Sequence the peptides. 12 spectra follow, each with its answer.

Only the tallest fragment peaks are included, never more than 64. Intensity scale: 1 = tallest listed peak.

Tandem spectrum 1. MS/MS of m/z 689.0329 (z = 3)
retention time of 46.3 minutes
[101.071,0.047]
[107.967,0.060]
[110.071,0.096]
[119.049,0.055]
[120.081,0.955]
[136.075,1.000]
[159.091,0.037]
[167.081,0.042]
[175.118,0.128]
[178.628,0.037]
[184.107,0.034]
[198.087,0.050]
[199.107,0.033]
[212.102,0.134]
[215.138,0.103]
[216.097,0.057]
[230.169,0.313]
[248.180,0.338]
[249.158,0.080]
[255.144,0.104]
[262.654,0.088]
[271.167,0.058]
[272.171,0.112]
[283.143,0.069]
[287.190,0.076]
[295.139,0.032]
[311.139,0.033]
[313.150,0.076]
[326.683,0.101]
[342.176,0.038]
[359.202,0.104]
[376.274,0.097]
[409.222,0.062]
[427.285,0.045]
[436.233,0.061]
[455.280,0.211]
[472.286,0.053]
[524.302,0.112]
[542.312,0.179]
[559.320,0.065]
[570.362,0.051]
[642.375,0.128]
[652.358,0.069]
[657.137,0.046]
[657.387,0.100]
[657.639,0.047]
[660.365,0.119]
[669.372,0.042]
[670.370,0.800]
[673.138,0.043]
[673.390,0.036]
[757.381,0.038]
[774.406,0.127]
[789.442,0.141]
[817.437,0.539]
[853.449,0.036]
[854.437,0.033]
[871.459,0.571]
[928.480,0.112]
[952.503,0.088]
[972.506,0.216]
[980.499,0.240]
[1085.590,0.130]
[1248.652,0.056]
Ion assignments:
175.118	y1
272.171	y2
359.202	y3
472.286	y4
559.320	y5
660.365	y6
774.406	y7
871.459	y8
436.233	y8^2
972.506	y9
1085.590	y10
1248.652	y11
287.190	b1
455.280	b3
542.312	b4
670.370	b5
817.437	b6
980.499	b7
255.144	y2-NH3
342.176	y3-NH3
757.381	y7-NH3
853.449	y8-H2O
854.437	y8-NH3
524.302	b4-H2O
652.358	b5-H2O
427.285	a3
642.375	a5
789.442	a6
952.503	a7
184.107	internal-PN-CO
198.087	internal-SQ-H2O
199.107	internal-TP
212.102	internal-PN
215.138	internal-IT
216.097	internal-SQ
283.143	internal-FY-CO
295.139	internal-TPN-H2O
311.139	internal-FY
313.150	internal-TPN
101.071	immonium Q
120.081	immonium F
136.075	immonium Y
230.169	whole tag
Possible identities:
#1 (tmt)-GPASQFYITPNTSLSPR (secure)
Modified residues: a TMT 6/10/11-plex tag on the N-terminus; Error: -3.6 ppm; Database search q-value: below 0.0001; Protein: YLP motif-containing protein 1 (Ylpm1, D3YWX2); Position in protein: 810-826

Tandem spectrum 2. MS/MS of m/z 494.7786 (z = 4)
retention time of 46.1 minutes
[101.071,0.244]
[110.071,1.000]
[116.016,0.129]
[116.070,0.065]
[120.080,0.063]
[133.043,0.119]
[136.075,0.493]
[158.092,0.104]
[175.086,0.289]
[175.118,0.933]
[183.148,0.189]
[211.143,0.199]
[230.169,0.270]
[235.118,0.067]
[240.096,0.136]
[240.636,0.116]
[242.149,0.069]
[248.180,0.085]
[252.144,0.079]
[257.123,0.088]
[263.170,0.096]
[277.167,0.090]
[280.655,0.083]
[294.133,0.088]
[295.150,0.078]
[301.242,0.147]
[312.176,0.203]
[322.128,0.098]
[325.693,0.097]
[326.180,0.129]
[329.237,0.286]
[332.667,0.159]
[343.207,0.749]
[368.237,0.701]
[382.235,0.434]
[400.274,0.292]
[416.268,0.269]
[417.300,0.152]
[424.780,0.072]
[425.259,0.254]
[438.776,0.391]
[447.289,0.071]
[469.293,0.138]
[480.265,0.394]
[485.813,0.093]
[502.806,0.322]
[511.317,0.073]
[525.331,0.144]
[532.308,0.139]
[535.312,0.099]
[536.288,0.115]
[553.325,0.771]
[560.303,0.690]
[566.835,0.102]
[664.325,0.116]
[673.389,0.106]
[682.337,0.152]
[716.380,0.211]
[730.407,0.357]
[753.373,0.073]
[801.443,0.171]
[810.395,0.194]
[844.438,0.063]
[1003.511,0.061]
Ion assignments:
175.118	y1
312.176	y2
425.259	y3
716.380	y5
844.438	y6
329.237	b1
416.268	b2
553.325	b3
277.167	b3^2
325.693	b4^2
382.235	b5^2
438.776	b6^2
502.806	b7^2
566.835	b8^2
158.092	y1-NH3
295.150	y2-NH3
536.288	y4-NH3
535.312	b3-H2O
301.242	a1
525.331	a3
183.148	internal-PL-CO
211.143	internal-PL
235.118	internal-HP
242.149	internal-LQ
257.123	internal-QQ
101.071	immonium Q
110.071	immonium H
136.075	immonium Y
230.169	whole tag
Possible identities:
#1 (tmt)-VSHPLLQQQYQLHR (secure)
Modified residues: a TMT 6/10/11-plex tag on the N-terminus; Error: -5.1 ppm; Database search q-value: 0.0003; Protein: Protein mono-ADP-ribosyltransferase PARP10 (Parp10, Q8CIE4); Position in protein: 805-818

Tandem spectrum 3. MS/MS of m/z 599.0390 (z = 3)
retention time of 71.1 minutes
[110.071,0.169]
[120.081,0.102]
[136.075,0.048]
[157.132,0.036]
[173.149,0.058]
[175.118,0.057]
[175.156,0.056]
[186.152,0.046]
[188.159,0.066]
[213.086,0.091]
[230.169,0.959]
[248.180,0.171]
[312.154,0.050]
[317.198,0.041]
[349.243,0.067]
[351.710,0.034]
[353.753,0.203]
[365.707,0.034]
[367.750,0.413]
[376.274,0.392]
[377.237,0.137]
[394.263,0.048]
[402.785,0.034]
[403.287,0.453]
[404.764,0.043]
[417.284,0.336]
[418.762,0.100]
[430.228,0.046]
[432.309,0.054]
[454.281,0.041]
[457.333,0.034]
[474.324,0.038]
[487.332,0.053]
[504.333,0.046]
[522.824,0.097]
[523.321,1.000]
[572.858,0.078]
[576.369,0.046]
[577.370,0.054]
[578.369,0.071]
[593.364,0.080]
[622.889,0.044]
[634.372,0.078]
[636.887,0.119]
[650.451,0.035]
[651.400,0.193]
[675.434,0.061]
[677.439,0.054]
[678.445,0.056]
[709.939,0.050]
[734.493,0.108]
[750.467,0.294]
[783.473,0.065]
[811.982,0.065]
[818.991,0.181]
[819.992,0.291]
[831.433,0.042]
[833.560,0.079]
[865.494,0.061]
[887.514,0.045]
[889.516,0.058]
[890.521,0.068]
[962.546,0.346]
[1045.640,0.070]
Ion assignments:
376.274	y1
651.400	y3
750.467	y4
865.494	y5
962.546	y6
709.939	y8^2
377.237	b1
734.493	b2
367.750	b2^2
833.560	b3
417.284	b3^2
1045.640	b5
523.321	b5^2
572.858	b6^2
636.887	b7^2
634.372	y3-NH3
349.243	a1
593.364	parent-NH3^3
213.086	internal-PD
312.154	internal-VPD
457.333	internal-K(tmt)V
120.081	immonium F
230.169	whole tag
Possible identities:
#1 (tmt)-FK(tmt)VPDVQFK(tmt) (secure)
Modified residues: a TMT 6/10/11-plex tag on the N-terminus, a TMT 6/10/11-plex tag on K2 and a TMT 6/10/11-plex tag on K9; Error: -3.4 ppm; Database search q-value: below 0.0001; Protein: AHNAK nucleoprotein (Ahnak, E9Q616); Position in protein: 4285-4293

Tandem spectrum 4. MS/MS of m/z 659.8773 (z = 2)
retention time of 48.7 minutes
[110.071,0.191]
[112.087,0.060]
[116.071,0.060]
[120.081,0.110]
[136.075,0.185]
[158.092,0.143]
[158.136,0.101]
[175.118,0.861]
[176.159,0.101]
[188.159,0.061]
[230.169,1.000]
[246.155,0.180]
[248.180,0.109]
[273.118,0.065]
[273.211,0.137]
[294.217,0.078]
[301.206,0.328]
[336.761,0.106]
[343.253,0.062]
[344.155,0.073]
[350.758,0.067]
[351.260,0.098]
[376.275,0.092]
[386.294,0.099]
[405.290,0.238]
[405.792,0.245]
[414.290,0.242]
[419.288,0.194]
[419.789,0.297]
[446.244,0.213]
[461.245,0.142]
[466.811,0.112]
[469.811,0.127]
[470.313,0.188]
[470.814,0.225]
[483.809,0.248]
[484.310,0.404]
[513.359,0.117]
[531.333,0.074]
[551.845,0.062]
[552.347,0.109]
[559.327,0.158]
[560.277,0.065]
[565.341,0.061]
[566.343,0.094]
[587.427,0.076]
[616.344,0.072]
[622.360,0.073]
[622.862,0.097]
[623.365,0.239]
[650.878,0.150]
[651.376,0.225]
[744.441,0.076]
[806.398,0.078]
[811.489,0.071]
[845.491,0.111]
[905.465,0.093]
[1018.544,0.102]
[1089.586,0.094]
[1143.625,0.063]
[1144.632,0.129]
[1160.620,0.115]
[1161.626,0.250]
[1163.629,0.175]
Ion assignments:
175.118	y1
806.398	y8
905.465	y9
1018.544	y10
301.206	b1
414.290	b2
513.359	b3
744.441	b6
845.491	b7
1144.632	b10
158.092	y1-NH3
273.118	y2-NH3
344.155	y3-NH3
273.211	a1
386.294	a2
650.878	parent-H2O^2
112.087	immonium R-NH3
230.169	whole tag
651.376	parent-H2O^2 iso1
Possible identities:
#1 (tmt)-AIVSSGTLADR (secure)
Modified residues: a TMT 6/10/11-plex tag on the N-terminus; Error: -4.1 ppm; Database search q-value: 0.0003; Protein: CCAAT/enhancer-binding protein zeta (Cebpz, P53569); Position in protein: 237-247

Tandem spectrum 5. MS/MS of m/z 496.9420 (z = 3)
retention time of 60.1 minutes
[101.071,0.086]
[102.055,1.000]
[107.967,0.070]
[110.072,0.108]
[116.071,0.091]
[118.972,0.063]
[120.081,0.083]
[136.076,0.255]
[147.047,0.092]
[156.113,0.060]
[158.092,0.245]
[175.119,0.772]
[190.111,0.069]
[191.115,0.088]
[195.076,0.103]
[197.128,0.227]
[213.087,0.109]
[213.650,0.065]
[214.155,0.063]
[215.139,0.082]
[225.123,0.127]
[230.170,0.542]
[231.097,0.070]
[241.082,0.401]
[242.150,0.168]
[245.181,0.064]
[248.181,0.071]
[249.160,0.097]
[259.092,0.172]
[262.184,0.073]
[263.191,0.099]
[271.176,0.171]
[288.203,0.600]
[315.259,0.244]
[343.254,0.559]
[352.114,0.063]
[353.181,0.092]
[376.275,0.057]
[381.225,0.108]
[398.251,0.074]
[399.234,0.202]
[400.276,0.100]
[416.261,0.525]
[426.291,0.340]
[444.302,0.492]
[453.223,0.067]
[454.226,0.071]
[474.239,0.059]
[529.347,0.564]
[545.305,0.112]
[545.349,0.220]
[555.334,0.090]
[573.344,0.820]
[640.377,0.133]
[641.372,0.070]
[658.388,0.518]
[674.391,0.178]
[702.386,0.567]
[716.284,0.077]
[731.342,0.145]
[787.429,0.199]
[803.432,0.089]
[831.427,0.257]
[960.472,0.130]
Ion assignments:
175.119	y1
288.203	y2
416.261	y3
529.347	y4
343.254	b1
444.302	b2
573.344	b3
702.386	b4
831.427	b5
158.092	y1-NH3
271.176	y2-NH3
398.251	y3-H2O
399.234	y3-NH3
640.377	y5-NH3
426.291	b2-H2O
555.334	b3-H2O
315.259	a1
545.349	a3
674.391	a4
803.432	a5
213.087	internal-TE-H2O
214.155	internal-QL-CO
231.097	internal-TE
241.082	internal-EE-H2O
242.150	internal-QL
259.092	internal-EE
101.071	immonium Q
102.055	immonium E
230.170	whole tag
Possible identities:
#1 (tmt)-ITEEEQLQLR at M+1 (probable)
Modified residues: a TMT 6/10/11-plex tag on the N-terminus

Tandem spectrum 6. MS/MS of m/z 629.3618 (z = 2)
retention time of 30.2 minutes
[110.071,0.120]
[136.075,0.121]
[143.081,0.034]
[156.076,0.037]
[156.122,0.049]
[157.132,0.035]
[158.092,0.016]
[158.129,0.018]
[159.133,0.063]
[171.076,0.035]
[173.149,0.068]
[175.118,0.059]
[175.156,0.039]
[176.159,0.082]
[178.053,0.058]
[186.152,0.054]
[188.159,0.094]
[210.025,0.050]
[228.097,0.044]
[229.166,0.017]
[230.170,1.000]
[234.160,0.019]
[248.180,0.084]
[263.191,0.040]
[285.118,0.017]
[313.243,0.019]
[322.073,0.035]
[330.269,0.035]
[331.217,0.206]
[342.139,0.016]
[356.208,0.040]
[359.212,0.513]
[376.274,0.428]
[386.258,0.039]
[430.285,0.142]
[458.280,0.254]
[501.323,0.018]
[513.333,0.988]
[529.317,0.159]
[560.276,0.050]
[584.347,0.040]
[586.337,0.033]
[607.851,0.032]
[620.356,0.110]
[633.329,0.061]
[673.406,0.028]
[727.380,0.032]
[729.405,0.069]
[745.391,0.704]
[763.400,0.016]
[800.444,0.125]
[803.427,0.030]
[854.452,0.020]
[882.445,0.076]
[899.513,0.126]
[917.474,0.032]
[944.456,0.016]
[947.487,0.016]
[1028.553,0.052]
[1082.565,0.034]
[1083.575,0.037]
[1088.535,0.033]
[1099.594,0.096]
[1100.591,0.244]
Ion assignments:
376.274	y1
513.333	y2
729.405	y4
800.444	y5
899.513	y6
359.212	b1
458.280	b2
529.317	b3
745.391	b5
882.445	b6
727.380	b5-H2O
331.217	a1
430.285	a2
501.323	a3
854.452	a6
620.356	parent-H2O^2
110.071	immonium H
230.170	whole tag
Possible identities:
#1 (tmt)-EVATDHK(tmt) (probable)
Modified residues: a TMT 6/10/11-plex tag on the N-terminus and a TMT 6/10/11-plex tag on K7; Error: -3.2 ppm; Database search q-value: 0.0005; Protein: Rho guanine nucleotide exchange factor 1 (Arhgef1, Q61210); Position in protein: 716-722

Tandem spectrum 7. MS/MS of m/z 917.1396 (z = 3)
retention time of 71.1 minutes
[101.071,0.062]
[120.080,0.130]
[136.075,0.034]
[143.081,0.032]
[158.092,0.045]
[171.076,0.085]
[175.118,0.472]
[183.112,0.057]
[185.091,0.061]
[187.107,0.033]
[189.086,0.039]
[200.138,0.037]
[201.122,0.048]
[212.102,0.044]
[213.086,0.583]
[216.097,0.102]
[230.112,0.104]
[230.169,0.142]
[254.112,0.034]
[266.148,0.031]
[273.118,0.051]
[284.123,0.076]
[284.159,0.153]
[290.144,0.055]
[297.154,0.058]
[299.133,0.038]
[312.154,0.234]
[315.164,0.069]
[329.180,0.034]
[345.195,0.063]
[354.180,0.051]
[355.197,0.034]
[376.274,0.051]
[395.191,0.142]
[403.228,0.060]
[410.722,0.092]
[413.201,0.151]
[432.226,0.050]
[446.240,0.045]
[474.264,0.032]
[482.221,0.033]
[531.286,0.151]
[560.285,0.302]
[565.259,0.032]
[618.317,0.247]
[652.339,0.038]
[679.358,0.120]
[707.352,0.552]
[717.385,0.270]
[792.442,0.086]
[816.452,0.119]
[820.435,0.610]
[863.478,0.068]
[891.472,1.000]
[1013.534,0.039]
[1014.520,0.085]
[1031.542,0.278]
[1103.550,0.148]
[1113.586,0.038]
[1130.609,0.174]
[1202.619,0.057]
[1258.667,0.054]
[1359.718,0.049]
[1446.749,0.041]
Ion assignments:
175.118	y1
290.144	y2
403.228	y3
474.264	y4
531.286	y5
266.148	y5^2
618.317	y6
717.385	y7
816.452	y8
1031.542	y10
1130.609	y11
1258.667	y12
1359.718	y13
1446.749	y14
345.195	b1
432.226	b2
560.285	b3
707.352	b4
820.435	b5
891.472	b6
1103.550	b8
1202.619	b9
158.092	y1-NH3
273.118	y2-NH3
1013.534	y10-H2O
1014.520	y10-NH3
1113.586	y11-NH3
679.358	a4
792.442	a5
863.478	a6
171.076	internal-TS-H2O
183.112	internal-VT-H2O
185.091	internal-PD-CO
187.107	internal-VS
189.086	internal-TS
201.122	internal-VT
212.102	internal-TQ-H2O
213.086	internal-PD
216.097	internal-SQ
230.112	internal-TQ
284.123	internal-APD
297.154	internal-VNT-H2O
312.154	internal-PDV
315.164	internal-VNT
329.180	internal-TQV
413.201	internal-PDVT
101.071	immonium Q
120.080	immonium F
230.169	whole tag
Possible identities:
#1 (tmt)-DSQFLAPDVTSTQVNTVVSGALDR (secure)
Modified residues: a TMT 6/10/11-plex tag on the N-terminus; Error: -5.9 ppm; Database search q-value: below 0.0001; Protein: Nuclear factor related to kappa-B-binding protein (Nfrkb, Q6PIJ4); Position in protein: 605-628

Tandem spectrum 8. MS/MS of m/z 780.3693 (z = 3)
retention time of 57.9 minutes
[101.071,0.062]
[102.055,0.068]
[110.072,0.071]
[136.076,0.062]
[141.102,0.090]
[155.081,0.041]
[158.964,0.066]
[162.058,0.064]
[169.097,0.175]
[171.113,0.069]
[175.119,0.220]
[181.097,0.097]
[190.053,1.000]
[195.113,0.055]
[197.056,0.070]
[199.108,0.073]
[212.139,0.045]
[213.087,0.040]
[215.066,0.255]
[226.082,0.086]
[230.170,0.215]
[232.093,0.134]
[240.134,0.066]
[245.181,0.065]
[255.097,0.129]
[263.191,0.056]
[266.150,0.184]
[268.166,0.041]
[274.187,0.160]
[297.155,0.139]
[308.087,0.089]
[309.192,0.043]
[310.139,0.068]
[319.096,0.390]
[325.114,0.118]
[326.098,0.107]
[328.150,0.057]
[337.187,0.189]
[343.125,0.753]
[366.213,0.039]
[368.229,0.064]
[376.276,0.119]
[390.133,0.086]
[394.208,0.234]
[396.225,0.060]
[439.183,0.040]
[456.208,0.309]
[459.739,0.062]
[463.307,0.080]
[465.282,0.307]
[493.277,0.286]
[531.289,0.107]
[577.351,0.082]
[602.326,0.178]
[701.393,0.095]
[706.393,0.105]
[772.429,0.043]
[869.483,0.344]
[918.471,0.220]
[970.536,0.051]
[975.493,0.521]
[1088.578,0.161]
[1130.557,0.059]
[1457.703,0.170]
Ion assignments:
175.119	y1
274.187	y2
531.289	y5
266.150	y5^2
602.326	y6
701.393	y7
772.429	y8
869.483	y9
970.536	y10
1130.557	y11
1457.703	y14
975.493	y20^2
190.053	b1
319.096	b2
390.133	b3
255.097	b2-CH4SO
162.058	a1
240.134	internal-PAA
268.166	internal-PAV
297.155	internal-PAAG
310.139	internal-PTE-H2O
328.150	internal-PTE
337.187	internal-APPA
394.208	internal-PPAAG
396.225	internal-PAAGV
493.277	internal-PPAAGV
102.055	immonium E
Possible identities:
#1 (ac)-M(ox)EAPPAAGVPTEC(cam)TPAVAGAEVR (secure)
Modified residues: acetylation on the N-terminus, oxidation on M1 and carbamidomethylation on C13; Error: -3.1 ppm; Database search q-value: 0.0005; Protein: RNA polymerase II subunit A C-terminal domain phosphatase (Ctdp1, Q7TSG2); Position in protein: 1-23

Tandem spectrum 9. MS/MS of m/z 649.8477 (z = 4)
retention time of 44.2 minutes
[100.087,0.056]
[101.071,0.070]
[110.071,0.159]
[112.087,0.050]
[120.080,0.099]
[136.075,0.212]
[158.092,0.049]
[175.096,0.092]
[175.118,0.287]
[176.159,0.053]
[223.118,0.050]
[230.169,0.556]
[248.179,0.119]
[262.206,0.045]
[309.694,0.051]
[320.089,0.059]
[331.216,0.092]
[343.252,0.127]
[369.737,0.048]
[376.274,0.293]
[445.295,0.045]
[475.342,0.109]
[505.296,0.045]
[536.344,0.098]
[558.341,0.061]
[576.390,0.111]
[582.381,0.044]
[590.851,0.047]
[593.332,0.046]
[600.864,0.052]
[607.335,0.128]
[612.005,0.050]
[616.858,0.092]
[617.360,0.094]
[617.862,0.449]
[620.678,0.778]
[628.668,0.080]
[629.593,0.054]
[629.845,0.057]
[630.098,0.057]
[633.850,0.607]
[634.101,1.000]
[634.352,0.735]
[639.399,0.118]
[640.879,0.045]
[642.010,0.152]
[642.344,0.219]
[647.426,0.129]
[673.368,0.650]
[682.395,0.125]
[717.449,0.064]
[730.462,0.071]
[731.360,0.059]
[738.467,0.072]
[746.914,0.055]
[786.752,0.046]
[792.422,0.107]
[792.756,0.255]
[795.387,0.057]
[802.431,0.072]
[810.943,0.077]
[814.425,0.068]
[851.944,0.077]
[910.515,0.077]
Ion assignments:
175.118	y1
717.449	y4
536.344	y7^2
600.864	y8^2
682.395	y9^2
746.914	y10^2
810.943	y11^2
642.010	y13^3
331.216	b1
558.341	b3
673.368	b4
158.092	y1-NH3
802.431	y11-NH3^2
633.850	parent-CH4SO^4
101.071	immonium Q
112.087	immonium R-NH3
136.075	immonium Y
230.169	whole tag
634.101	parent-CH4SO^4 iso1
634.352	parent-CH4SO^4 iso2
642.344	y13^3 iso1
Possible identities:
#1 (tmt)-TLNDM(ox)RQEYEQLIAK(tmt)NR (secure)
Modified residues: a TMT 6/10/11-plex tag on the N-terminus, oxidation on M5 and a TMT 6/10/11-plex tag on K15; Error: -8.8 ppm; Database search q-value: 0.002; Protein: Keratin, type I cytoskeletal 9 (KRT9, P35527); Position in protein: 322-338

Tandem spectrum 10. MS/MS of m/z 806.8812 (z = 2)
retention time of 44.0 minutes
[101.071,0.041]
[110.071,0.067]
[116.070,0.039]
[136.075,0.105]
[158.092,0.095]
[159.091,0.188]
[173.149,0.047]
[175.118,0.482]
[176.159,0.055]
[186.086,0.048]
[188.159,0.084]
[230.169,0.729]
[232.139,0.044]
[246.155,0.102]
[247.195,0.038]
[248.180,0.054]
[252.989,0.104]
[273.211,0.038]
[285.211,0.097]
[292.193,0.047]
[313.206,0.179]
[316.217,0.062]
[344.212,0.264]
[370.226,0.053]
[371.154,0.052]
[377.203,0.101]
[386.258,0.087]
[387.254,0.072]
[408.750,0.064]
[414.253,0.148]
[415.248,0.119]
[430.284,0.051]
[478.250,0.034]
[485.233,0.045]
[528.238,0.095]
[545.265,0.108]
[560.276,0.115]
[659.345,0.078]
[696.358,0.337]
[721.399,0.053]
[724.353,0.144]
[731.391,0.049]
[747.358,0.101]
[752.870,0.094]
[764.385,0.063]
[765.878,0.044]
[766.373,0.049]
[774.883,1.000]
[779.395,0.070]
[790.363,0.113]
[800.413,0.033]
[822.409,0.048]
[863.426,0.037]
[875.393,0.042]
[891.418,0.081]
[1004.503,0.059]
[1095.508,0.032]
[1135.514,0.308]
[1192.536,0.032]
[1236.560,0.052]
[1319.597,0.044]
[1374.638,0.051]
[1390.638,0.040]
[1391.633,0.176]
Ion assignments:
175.118	y1
545.265	y5
875.393	y8
1135.514	y10
1236.560	y11
377.203	b1
478.250	b2
158.092	y1-NH3
528.238	y5-NH3
414.253	b2-CH4SO
731.391	b5-CH4SO
891.418	b6-CH4SO
1004.503	b7-CH4SO
774.883	parent-CH4SO^2
136.075	immonium Y
230.169	whole tag
Possible identities:
#1 (tmt)-M(ox)TPYGC(cam)LPTGDR (probable)
Modified residues: a TMT 6/10/11-plex tag on the N-terminus, oxidation on M1 and carbamidomethylation on C6; Error: -6.8 ppm; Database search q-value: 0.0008

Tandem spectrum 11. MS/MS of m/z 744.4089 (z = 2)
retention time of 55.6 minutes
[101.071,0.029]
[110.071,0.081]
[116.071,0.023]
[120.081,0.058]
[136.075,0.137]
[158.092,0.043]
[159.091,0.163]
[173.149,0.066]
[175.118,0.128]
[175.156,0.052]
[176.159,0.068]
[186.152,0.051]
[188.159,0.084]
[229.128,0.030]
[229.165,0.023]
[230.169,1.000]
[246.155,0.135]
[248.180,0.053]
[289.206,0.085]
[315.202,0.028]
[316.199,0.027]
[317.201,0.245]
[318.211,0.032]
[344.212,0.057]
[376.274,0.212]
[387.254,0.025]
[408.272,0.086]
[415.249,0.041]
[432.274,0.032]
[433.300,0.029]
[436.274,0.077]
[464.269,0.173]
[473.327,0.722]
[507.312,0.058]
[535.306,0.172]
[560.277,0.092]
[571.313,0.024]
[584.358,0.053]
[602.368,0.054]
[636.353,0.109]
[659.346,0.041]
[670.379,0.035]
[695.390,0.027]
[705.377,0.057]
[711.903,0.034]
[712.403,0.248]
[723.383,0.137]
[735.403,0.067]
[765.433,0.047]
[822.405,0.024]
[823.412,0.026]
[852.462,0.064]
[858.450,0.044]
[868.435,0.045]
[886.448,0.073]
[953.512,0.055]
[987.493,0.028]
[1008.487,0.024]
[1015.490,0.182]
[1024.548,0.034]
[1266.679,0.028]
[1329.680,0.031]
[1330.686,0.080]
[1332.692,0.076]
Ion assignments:
376.274	y1
473.327	y2
602.368	y3
765.433	y4
852.462	y5
953.512	y6
1024.548	y7
317.201	b1
464.269	b2
535.306	b3
636.353	b4
723.383	b5
886.448	b6
1015.490	b7
584.358	y3-H2O
705.377	b5-H2O
868.435	b6-H2O
289.206	a1
436.274	a2
507.312	a3
695.390	a5
858.450	a6
987.493	a7
735.403	parent-H2O^2
120.081	immonium F
136.075	immonium Y
230.169	whole tag
Possible identities:
#1 (tmt)-SFATSYEPK(tmt) (secure)
Modified residues: a TMT 6/10/11-plex tag on the N-terminus and a TMT 6/10/11-plex tag on K9; Error: -2.7 ppm; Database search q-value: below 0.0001; Protein: Neutral amino acid transporter B(0) (Slc1a5, P51912); Position in protein: 204-212

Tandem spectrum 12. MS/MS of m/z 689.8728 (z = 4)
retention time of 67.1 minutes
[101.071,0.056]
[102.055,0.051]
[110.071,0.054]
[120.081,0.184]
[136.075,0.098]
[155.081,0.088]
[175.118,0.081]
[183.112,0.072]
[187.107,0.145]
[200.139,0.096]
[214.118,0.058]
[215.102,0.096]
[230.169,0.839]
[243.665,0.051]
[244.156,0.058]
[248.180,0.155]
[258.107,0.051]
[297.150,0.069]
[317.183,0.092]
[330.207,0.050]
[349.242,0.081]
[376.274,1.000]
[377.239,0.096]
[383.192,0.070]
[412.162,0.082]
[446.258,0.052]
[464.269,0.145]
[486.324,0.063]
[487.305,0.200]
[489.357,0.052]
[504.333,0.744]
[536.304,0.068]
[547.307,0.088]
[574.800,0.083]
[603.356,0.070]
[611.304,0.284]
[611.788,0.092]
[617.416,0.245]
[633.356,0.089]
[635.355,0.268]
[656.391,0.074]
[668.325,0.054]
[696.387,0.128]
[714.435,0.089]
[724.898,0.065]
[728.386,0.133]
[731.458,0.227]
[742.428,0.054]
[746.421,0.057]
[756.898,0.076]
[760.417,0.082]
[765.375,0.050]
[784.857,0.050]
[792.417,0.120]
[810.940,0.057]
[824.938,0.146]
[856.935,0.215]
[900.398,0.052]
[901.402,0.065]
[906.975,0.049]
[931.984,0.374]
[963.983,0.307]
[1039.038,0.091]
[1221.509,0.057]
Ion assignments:
376.274	y1
504.333	y2
617.416	y3
731.458	y4
377.239	b1
464.269	b2
611.304	b3
765.375	b5
635.355	b7^2
728.386	b9^2
756.898	b10^2
792.417	b11^2
856.935	b12^2
963.983	b14^2
486.324	y2-H2O
487.305	y2-NH3
244.156	y2-NH3^2
714.435	y4-NH3
446.258	b2-H2O
547.307	b3-CH4SO
349.242	a1
155.081	internal-PG
187.107	internal-VD-CO
214.118	internal-VN
215.102	internal-VD
258.107	internal-EGA
101.071	immonium Q
102.055	immonium E
120.081	immonium F
230.169	whole tag
Possible identities:
#1 (tmt)-FSM(ox)PGFK(tmt)GEGAEVDVNLQK(tmt) (secure)
Modified residues: a TMT 6/10/11-plex tag on the N-terminus, oxidation on M3, a TMT 6/10/11-plex tag on K7 and a TMT 6/10/11-plex tag on K19; Error: -7.3 ppm; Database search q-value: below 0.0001; Protein: AHNAK nucleoprotein (Ahnak, E9Q616); Position in protein: 1637-1655

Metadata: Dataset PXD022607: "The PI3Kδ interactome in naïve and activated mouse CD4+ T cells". organism=Mus musculus. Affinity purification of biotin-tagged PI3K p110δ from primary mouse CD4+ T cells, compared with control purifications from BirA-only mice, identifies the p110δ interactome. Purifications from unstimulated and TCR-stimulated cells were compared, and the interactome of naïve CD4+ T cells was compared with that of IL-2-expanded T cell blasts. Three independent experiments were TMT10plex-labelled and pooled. Sample details: material: CD4+ T cell blasts; extract: streptavidin affinity purification; mixed: p110δ-AviTag vs control pull-down, unstimulated vs TCR-stimulated. The digesting enzyme was trypsin. Measured on Q Exactive Plus (HCD).